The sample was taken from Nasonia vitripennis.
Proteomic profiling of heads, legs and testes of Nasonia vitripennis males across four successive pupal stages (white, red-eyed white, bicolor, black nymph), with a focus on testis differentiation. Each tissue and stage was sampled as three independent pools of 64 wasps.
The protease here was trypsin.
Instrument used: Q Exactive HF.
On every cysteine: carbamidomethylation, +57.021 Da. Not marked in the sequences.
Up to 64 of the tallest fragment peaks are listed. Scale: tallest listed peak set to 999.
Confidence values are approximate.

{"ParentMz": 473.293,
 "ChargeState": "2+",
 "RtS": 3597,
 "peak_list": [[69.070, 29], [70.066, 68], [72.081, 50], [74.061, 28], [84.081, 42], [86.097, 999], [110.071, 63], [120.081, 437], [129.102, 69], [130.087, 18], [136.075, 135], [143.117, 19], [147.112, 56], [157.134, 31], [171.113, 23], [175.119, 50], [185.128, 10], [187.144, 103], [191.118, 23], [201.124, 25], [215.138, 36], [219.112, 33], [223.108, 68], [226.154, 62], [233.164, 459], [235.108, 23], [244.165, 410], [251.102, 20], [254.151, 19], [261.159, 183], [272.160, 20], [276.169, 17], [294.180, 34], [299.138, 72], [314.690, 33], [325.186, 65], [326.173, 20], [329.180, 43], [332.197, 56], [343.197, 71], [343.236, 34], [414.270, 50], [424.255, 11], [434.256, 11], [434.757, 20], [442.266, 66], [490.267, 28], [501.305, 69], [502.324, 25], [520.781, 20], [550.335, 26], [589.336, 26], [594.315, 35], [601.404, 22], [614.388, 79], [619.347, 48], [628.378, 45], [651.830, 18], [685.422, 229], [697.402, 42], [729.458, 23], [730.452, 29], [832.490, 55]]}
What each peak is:
  86.097 Imm-L/I
  233.164 a2
  120.081 Imm-F
  244.165 y2
  685.422 y7
  261.159 b2
  614.388 y6
  343.197 int ALSA
  129.102 y1-H2O
  501.305 y5
  70.066 Imm-P
  226.154 y2-H2O
  332.197 b3
  147.112 y1
  832.490 y8
  72.081 Imm-V
  414.270 y4
  84.081 Imm-K-NH3
  343.236 y3
  219.112 int FA
  157.134 int AL-CO
  201.124 int LS
  191.118 int FA-CO
  171.113 int AV
  272.160 int ALS
  254.151 int ALS-H2O
  143.117 int AV-CO
  130.087 y1-NH3
  185.128 int AL
Candidate peptides:
1. IFALSAVPK, probability 99%
Chemical formula: C46H76N10O11 | Intensity explained: 74% | Cleavages seen: 8 of 8 | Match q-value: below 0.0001 | Protein match: Alanine--tRNA ligase (A0A7M7QGL2) | Species: Nasonia vitripennis